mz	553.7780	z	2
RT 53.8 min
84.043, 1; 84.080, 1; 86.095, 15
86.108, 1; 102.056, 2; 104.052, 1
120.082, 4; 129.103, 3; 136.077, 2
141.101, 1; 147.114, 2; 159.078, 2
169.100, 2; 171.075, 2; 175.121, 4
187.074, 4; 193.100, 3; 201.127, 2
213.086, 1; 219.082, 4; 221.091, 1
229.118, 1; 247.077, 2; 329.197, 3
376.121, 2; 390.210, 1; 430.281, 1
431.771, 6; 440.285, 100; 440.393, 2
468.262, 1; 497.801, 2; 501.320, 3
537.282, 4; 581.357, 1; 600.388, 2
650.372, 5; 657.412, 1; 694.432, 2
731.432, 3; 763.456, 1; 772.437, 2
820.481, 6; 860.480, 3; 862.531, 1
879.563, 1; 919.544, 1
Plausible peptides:
1. DMEMVINVR [0.80]
2. anything else [0.20]
Measured neutral mass: 1105.541 Da
Assigned peaks:
immonium L/I	86.095
immonium E	102.056
immonium M	104.052
y1	175.121
a2	219.082
b2	247.077
b3	376.121
y4	501.320
y5	600.388
y6	731.432
y7	860.480

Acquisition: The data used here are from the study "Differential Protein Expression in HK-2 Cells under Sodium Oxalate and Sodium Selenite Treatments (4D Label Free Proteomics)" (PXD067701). Derived from Homo sapiens. Sample details: strain: HK-2; material: cells; treatment: sodium oxalate. Protease: trypsin. Instrument: Q Exactive (fragmentation by HCD).